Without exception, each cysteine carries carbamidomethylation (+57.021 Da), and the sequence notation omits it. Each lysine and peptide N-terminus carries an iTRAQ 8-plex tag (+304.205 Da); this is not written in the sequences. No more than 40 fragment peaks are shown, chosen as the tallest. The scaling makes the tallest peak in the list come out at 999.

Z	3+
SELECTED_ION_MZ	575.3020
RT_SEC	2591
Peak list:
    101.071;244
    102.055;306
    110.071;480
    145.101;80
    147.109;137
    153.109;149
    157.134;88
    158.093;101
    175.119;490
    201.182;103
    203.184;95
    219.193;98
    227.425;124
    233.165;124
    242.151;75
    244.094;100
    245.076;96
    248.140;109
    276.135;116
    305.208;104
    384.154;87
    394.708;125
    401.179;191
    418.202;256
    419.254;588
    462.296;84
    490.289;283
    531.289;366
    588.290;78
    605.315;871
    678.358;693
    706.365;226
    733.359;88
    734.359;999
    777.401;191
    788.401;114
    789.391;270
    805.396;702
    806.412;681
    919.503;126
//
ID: NADEAIQFINER (prob. 99%)
Elemental formula: C67[13C]7H118N21[15N]O25
Precursor mass error: -0.1 ppm
Share of listed intensity explained: 83%
Backbone bonds with an ion: 10 of 11
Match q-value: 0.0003
Observed mass: 1722.884 Da
Fragment ions: Imm-Q (101.071), Imm-E (102.055), y1-NH3 (158.093), y1 (175.119), int(IQ) (242.151), int(NE) (244.094), int(DE) (245.076), int(QF-CO) (248.140), int(QF) (276.135), y6-H2O++ (394.708), y3-NH3 (401.179), y3 (418.202), b1 (419.254), a2 (462.296), b2 (490.289), y4 (531.289), b3-NH3 (588.290), b3 (605.315), y5 (678.358), a4 (706.365), b4 (734.359), a5 (777.401), y6-H2O (788.401), y6-NH3 (789.391), b5 (805.396), y6 (806.412), y7 (919.503)

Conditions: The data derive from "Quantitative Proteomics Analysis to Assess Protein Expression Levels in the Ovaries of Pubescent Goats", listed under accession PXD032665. Species: Capra hircus. The sample was digested using trypsin. Tandem mass spectra were obtained on Q Exactive HF.